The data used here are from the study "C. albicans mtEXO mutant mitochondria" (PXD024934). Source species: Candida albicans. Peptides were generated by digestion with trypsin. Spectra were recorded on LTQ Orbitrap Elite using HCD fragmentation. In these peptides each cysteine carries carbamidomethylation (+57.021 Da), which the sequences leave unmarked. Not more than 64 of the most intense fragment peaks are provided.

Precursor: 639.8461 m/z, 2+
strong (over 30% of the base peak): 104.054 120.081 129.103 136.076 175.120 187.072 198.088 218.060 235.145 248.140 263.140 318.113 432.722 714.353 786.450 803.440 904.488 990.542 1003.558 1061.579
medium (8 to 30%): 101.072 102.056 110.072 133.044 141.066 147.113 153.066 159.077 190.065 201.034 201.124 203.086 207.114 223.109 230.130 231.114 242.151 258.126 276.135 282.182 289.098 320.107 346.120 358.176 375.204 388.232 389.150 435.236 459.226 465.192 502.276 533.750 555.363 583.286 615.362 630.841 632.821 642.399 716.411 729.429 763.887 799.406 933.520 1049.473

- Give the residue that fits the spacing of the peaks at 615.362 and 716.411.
  Spacing 101.049 -> threonine (T), residue mass 101.048.

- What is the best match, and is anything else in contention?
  {"QFVTSTLNGVGR": "secure, 99%"}

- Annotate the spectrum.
  y1 +R 175.120; y4 +GVG 388.232; y5 +N 502.276; y6 +L 615.362; y7 +T 716.411; y8 +S 803.440; y9 +T 904.488; y10 +V 1003.558; b2 +QF 276.135; b3 +V 375.204; b2-H2O 258.126; b3-NH3 358.176; b4-NH3 459.226; a1 101.072; a2 248.140; prec-H2O 2+ 630.841; imm. F 120.081
Apparently also in the isolation window: GCAGFGSSPLAVR (2+, m/z 639.82): b2 218.060; b3 289.098; b4 346.120; y5 555.363; y6 642.399; y7 729.429; y8 786.450; y9 933.520; y10 990.542; y11 1061.579